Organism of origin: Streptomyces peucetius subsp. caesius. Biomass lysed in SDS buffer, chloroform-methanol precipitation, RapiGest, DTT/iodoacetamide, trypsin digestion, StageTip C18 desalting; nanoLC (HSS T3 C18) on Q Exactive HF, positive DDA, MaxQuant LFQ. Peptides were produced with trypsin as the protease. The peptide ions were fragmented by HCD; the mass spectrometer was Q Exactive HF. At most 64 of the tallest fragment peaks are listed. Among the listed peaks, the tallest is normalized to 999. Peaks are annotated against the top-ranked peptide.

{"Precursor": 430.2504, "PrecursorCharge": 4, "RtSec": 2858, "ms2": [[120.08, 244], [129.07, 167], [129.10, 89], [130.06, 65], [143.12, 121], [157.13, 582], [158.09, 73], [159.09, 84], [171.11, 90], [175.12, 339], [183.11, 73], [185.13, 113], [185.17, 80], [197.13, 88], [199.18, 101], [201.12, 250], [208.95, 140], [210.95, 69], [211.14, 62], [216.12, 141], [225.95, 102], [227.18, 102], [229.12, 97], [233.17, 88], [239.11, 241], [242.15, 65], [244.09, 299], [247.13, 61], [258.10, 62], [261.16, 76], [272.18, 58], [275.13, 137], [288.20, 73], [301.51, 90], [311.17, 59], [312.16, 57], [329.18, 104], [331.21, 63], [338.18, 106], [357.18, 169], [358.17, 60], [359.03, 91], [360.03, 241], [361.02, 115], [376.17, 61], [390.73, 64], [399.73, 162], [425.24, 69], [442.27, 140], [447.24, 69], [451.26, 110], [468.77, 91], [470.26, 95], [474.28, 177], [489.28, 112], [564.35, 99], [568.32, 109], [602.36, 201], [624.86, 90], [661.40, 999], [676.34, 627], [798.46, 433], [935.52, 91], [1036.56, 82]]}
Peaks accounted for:
mz,ion
175.12,y1 +R
288.20,y2 +L
451.26,y3 +Y
564.35,y4 +L
661.40,y5 +P
331.21,y5(2+)
798.46,y6 +H
399.73,y6(2+)
935.52,y7 +H
1036.56,y8 +T
568.32,y9(2+) +V
624.86,y10(2+) +L
171.11,b2 +LG
242.15,b3 +A
357.18,b4 +D
470.26,b5 +L
158.09,y1-NH3
143.12,a2
329.18,a4
442.27,a5
244.09,int. GAD
338.18,int. VTH
376.17,int. THH
Potential peptides:
1. LGADLLVTHHPLYLR, probability 0.99
Modified residues: none; Chemical formula: C80H128N22O20; Precursor mass error: +2.9 ppm; Intensity explained: 42%; Bond coverage: 13 of 14; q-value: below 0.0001; Protein: GTP cyclohydrolase 1 type 2 homolog (OGH68_10125, A0ABY6I497); Protein positions: 57-71; Measured neutral mass: 1716.972 Da; Residues whose order the peaks leave open: L1-G2